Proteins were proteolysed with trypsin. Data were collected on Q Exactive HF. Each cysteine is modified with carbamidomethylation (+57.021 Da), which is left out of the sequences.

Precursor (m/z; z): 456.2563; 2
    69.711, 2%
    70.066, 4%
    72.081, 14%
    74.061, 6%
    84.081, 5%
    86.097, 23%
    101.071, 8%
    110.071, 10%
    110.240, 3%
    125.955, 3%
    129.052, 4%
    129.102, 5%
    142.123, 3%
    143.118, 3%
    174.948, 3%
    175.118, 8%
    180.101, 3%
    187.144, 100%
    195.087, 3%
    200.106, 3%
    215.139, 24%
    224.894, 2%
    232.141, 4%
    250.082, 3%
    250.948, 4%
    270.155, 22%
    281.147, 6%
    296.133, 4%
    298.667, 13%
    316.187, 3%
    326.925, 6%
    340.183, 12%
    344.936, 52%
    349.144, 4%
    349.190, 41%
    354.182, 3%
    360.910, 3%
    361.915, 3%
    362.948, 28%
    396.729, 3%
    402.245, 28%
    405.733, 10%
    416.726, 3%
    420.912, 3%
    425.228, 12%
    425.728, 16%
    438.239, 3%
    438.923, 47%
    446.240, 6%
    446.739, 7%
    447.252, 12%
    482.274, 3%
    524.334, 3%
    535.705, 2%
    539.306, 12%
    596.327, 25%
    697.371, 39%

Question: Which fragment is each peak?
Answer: y1 +R = 175.12, y2 +G = 232.14, y4 +GI = 402.25, y5 +H = 539.31, y5²⁺ = 270.16, y6 +G = 596.33, y6²⁺ = 298.67, y7 +T = 697.37, y7²⁺ = 349.19, y8²⁺ +L = 405.73, b2 +TL = 215.14, b3 +T = 316.19, y7-H2O²⁺ = 340.18, y8-H2O²⁺ = 396.73, a1 = 74.06, a2 = 187.14, precursor-H2O²⁺ = 447.25, internal-GH = 195.09, internal-TGH = 296.13, Imm-L/I = 86.10, Imm-H = 110.07

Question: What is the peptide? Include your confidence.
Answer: TLTGHGIGR (confident, 99%)

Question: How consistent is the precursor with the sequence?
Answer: The calculated m/z is 456.2565, so the error is -0.5 ppm.

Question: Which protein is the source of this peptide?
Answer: Methionine aminopeptidase (map, A0ABN3Z8L6), residues 164 to 172.